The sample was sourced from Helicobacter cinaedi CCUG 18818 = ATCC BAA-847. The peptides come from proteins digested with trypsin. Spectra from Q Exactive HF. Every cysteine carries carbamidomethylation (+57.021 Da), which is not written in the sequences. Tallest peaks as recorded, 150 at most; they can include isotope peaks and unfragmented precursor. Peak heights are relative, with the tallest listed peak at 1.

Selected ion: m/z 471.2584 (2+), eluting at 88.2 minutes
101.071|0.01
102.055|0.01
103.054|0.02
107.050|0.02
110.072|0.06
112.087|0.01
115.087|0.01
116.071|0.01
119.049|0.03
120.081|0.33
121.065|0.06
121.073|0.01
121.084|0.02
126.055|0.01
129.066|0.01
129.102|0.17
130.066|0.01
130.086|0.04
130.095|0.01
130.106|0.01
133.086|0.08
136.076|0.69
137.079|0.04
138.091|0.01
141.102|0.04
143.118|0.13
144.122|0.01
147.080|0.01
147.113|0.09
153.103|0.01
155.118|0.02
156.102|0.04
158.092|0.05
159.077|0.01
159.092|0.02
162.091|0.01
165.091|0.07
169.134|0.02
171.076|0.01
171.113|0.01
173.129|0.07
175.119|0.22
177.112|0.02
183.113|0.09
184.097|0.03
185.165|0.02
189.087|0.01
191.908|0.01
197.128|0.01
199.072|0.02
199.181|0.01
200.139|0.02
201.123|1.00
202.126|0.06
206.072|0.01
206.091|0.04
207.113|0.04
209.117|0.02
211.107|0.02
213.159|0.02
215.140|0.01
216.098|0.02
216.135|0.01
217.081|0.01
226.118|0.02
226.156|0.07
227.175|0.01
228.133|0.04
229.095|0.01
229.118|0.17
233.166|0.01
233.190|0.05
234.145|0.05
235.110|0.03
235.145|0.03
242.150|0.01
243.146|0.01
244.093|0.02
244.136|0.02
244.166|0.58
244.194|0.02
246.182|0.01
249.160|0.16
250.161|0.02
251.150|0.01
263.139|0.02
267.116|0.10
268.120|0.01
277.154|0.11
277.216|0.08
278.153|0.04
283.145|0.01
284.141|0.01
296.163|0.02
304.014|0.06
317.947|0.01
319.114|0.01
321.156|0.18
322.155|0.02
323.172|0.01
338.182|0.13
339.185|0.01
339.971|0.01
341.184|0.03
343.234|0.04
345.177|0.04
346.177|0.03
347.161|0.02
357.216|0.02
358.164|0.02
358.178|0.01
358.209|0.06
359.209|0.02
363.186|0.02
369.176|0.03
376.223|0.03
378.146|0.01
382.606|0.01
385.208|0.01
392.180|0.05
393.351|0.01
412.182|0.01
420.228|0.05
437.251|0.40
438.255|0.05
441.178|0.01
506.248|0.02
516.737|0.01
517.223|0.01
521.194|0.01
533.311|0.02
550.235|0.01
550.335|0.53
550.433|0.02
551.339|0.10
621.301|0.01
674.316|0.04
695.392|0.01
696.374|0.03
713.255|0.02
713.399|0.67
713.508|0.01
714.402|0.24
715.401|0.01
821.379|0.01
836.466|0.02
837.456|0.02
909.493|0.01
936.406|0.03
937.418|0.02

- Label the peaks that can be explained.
  * 175.119 = y1 +R
* 338.182 = y2 +Y
* 437.251 = y3 +V
* 550.335 = y4 +L
* 713.399 = y5 +Y
* 229.118 = b2 +DL
* 392.180 = b3 +Y
* 158.092 = y1-17
* 321.156 = y2-17
* 420.228 = y3-17
* 533.311 = y4-17
* 696.374 = y5-17
* 211.107 = b2-18
* 201.123 = a2
* 185.165 = int(LV-28)
* 213.159 = int(LV)
* 235.145 = int(VY-28)
* 249.160 = int(LY-28)
* 263.139 = int(VY)
* 277.154 = int(LY)
* 376.223 = int(YLV)
* 112.087 = R-17 immonium
* 136.076 = Y immonium
* 137.079 = Y immonium isotope
* 202.126 = a2 isotope
* 250.161 = int(LY-28) isotope
* 339.185 = y2 isotope
* 438.255 = y3 isotope
* 551.339 = y4 isotope
* 714.402 = y5 isotope
* 715.401 = y5 2nd isotope

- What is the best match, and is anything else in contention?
  DLYLVYR
How sure: 0.99
Other possibilities: none in contention

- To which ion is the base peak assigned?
  m/z 201.123 = a2; the first 2 residues (DL), charge 1+, minus CO.

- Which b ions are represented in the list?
  b2 and b3.

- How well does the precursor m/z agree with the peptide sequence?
  Error in ppm: +0.5 (calculated m/z 471.2582).

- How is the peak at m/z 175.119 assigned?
  Ion y1 is the peak at m/z 175.119: the last residue (R), charge 1+.